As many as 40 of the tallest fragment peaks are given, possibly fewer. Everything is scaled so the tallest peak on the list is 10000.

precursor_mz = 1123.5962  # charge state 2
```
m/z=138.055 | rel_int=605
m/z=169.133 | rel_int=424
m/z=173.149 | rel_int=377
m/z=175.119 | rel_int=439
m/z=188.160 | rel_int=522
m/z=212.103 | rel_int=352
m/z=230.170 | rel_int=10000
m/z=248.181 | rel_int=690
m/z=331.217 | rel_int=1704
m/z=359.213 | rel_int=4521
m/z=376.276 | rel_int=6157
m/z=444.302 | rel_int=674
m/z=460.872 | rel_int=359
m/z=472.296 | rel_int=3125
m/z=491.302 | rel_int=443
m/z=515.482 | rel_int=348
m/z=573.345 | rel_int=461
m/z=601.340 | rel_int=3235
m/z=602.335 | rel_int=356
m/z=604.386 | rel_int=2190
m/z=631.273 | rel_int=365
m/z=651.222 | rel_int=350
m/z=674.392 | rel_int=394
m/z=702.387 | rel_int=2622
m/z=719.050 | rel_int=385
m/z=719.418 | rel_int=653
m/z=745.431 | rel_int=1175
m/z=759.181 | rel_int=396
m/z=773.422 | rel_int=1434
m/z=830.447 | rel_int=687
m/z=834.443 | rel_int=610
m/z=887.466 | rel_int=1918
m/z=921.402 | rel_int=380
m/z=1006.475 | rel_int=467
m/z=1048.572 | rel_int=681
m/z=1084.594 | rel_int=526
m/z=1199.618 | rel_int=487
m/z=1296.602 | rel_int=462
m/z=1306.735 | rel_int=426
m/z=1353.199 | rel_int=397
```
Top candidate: (tmt)-ELETAGGPVDLTDDLDK(tmt) - confident, 99%
Formula: C91[13C]8H162N20[15N]2O36; Monoisotopic mass: 2245.1731 Da; Precursor error: +2.1 ppm; Stretches of unproven order: P8-D10, L11-T12
Identified fragments:
| m/z | ion |
|---|---|
| 212.103 | int(GGP) |
| 230.170 | whole tag |
| 331.217 | a1 |
| 359.213 | b1 |
| 376.276 | y1 |
| 444.302 | a2 |
| 472.296 | b2 |
| 491.302 | y2 |
| 573.345 | a3 |
| 601.340 | b3 |
| 604.386 | y3 |
| 674.392 | a4 |
| 702.387 | b4 |
| 719.418 | y4 |
| 745.431 | a5 |
| 773.422 | b5 |
| 830.447 | b6 |
| 834.443 | y5 |
| 887.466 | b7 |
| 1048.572 | y7 |

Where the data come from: This sample is of Arabidopsis thaliana origin. Recorded for this sample: material: leaf thylakoid membrane; extract: phosphopeptides (Fe3+-NTA IMAC enrichment); fraction: 03. Protein digestion was performed with trypsin. Note that the instrument was Q Exactive.